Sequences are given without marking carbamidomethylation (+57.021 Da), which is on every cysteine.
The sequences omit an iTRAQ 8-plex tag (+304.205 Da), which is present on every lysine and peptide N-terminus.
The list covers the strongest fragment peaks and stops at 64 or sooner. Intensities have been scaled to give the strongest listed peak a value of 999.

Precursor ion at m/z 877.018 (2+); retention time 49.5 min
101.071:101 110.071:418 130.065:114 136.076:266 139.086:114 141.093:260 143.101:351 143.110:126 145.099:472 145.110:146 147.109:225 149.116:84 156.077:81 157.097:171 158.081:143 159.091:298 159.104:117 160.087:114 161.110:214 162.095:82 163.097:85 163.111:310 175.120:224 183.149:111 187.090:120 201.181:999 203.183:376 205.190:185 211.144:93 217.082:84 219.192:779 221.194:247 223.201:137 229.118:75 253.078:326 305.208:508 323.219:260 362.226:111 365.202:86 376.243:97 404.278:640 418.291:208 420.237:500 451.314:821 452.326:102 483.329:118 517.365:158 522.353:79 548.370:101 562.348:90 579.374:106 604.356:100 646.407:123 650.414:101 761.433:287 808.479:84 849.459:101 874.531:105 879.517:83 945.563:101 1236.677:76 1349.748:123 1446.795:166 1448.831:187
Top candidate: VLEDLASAAQK [99%]
Modifications: only the fixed ones | Chemical formula: C63[13C]14H133N19[15N]2O24 | Monoisotopic mass: 1752.0243 Da
Explained peaks: y1 451.314; y2 579.374; y3 650.414; y5 808.479; y6 879.517; y9 1236.677; y10 1349.748; b1 404.278; b2 517.365; b3 646.407; b4 761.433; b5 874.531; b6 945.563; y2-NH3 562.348; imm. Q 101.071

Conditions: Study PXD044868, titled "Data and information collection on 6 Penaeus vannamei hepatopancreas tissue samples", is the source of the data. The sample material stems from Penaeus vannamei. The sample: material: hepatopancreas; treatment: white spot syndrome virus infection; time: 12 h post infection. Proteins were proteolysed with trypsin. MS instrument: Q Exactive HF.